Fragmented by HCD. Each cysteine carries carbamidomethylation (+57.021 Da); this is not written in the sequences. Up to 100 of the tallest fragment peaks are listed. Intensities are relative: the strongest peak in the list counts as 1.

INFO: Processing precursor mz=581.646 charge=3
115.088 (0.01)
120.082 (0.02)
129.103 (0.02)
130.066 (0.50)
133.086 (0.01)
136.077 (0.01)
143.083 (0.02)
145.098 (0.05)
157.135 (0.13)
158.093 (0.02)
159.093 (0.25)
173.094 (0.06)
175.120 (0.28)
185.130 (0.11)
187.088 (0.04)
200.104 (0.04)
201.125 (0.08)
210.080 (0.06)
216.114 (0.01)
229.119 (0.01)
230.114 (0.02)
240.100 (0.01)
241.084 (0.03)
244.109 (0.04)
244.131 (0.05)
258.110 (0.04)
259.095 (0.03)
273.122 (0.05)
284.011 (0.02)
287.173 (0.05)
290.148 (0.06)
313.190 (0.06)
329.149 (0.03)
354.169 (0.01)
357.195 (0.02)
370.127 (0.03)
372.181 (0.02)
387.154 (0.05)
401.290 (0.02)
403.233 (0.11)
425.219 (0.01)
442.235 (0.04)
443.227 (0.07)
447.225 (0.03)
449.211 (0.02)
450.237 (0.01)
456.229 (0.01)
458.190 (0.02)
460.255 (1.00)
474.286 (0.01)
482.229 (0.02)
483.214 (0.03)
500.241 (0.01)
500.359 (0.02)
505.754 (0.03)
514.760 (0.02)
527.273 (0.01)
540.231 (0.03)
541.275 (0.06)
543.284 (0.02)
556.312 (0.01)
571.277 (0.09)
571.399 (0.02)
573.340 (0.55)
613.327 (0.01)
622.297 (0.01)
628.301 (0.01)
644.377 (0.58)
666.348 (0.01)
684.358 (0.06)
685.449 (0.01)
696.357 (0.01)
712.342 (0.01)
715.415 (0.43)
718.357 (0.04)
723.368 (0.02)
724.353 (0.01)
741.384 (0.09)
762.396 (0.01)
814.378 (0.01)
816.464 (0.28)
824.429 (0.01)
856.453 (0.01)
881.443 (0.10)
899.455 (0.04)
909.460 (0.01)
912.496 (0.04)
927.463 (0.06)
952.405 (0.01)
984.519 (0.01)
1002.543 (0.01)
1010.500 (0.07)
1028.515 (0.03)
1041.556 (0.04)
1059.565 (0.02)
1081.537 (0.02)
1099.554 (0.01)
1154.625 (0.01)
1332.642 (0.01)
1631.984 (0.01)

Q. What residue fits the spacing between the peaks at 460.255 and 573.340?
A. The match is leucine or isoleucine (L/I): gap 113.085, residue mass 113.084.

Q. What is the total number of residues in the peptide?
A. It has 16 residues.

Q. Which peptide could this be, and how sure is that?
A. LAQEELGWTAALGLDR
Chance of being right: 99%

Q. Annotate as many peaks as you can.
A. {"115.088": "AA-CO internal", "143.083": "AA internal", "145.098": "TA-CO internal", "157.135": "a2", "158.093": "y1-NH3", "159.093": "Imm-W", "173.094": "TA internal", "175.120": "y1", "185.130": "b2", "200.104": "AQ internal", "201.125": "LD-CO internal", "216.114": "GW-CO internal", "229.119": "LD internal", "230.114": "QE-CO internal", "240.100": "QE-H2O internal", "241.084": "EE-H2O internal", "244.109": "GW internal", "244.131": "TAA internal", "258.110": "QE internal", "259.095": "EE internal", "273.122": "y2-NH3", "287.173": "y5 2+", "290.148": "y2", "313.190": "b3", "329.149": "AQE internal", "354.169": "EEL-H2O internal", "357.195": "LGW internal", "372.181": "EEL internal", "387.154": "QEE internal", "403.233": "y3", "442.235": "b4", "443.227": "y4-NH3", "458.190": "AQEE internal", "460.255": "y4", "500.241": "QEEL internal", "543.284": "a5", "556.312": "y5-NH3", "571.277": "b5", "573.340": "y5", "644.377": "y6", "666.348": "b6-H2O", "684.358": "b6", "715.415": "y7", "723.368": "b7-H2O", "724.353": "b7-NH3", "741.384": "b7", "816.464": "y8", "909.460": "b8-H2O", "927.463": "b8", "1002.543": "y9", "1010.500": "b9-H2O", "1028.515": "b9", "1041.556": "y10-H2O", "1059.565": "y10", "1081.537": "b10-H2O", "1099.554": "b10"}